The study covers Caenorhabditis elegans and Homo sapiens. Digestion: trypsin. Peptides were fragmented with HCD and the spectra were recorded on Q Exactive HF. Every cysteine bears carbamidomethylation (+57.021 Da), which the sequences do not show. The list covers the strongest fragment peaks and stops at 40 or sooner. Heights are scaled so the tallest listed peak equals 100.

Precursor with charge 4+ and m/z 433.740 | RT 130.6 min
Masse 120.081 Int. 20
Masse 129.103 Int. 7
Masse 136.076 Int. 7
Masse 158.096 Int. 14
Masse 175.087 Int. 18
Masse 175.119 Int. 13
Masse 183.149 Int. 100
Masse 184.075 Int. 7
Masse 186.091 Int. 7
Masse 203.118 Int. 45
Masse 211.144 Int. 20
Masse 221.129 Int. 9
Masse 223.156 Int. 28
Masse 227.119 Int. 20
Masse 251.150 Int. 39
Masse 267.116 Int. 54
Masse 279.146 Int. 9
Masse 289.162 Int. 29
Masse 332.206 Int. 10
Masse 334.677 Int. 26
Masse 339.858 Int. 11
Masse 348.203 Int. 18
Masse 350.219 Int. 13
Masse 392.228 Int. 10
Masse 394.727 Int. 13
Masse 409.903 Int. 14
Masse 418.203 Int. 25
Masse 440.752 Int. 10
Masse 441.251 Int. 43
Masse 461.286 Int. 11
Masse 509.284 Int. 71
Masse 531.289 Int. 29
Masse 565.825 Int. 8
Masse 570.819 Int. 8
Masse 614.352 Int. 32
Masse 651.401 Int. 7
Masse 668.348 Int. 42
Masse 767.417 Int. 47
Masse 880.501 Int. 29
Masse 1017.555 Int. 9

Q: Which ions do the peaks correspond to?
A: 175.12 -> y1 +R; 289.16 -> y2 +N; 418.20 -> y3 +E; 531.29 -> y4 +L; 668.35 -> y5 +H; 334.68 -> y5²⁺; 767.42 -> y6 +V; 880.50 -> y7 +L; 440.75 -> y7²⁺; 1017.56 -> y8 +H; 509.28 -> y8²⁺; 339.86 -> y8³⁺; 565.83 -> y9²⁺ +I; 614.35 -> y10²⁺ +P; 409.90 -> y10³⁺; 441.25 -> b4-CH4SO; 267.12 -> a2; 183.15 -> internal PI-CO; 211.14 -> internal PI; 223.16 -> internal IH-CO; 251.15 -> internal IH; 348.20 -> internal PIH; 350.22 -> internal HLV; 461.29 -> internal IPIH; 120.08 -> Imm-F

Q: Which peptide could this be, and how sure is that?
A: M(+15.99)FPIPIHLVHLENR
Conf.: 99%

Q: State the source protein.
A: Polypeptide N-acetylgalactosaminyltransferase 3 (gly-3, P34678, Caenorhabditis elegans), residues 227 to 240.